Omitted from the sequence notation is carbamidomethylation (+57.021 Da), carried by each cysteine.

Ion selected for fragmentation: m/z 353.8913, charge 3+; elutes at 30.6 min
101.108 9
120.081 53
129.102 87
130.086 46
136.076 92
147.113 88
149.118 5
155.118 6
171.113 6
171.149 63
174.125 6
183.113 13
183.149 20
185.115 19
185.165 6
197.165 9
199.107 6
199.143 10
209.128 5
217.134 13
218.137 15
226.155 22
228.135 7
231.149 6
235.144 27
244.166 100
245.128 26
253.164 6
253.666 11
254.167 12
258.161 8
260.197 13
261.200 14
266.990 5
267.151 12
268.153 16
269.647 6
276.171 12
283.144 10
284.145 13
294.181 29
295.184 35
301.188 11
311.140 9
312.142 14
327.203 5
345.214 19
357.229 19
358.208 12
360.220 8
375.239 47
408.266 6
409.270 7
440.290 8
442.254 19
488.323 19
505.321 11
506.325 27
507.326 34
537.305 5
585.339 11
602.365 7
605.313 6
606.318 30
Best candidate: KFVLNLTPK, near certain
PTMs: none | Chemical formula: C51H86N12O12 | Precursor mass error: +3.1 ppm | Intensity explained: 43% | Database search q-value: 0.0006 | Protein: Vascular cell adhesion protein 1 isoform X1 (LOC106598299, A0A1S3QXK6) | Position in protein: 49-57 | Species: Salmo salar | Cleavage: one end was not made by the enzyme
Assignments:
mz,ion
147.11,y1
244.17,y2
345.21,y3
276.17,b2
375.24,b3
488.32,b4
602.37,b5
129.10,y1-18
130.09,y1-17
226.16,y2-18
327.20,y3-18
440.29,y4-18
258.16,b2-18
357.23,b3-18
585.34,b5-17
101.11,a1
120.08,Imm-F

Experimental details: The sample was sourced from Salmo salar. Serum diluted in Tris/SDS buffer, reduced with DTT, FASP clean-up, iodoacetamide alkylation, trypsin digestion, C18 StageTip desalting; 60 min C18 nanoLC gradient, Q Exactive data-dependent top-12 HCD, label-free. Recorded for this sample: material: blood serum. The digestion used trypsin. Run on Q Exactive, fragmented with HCD.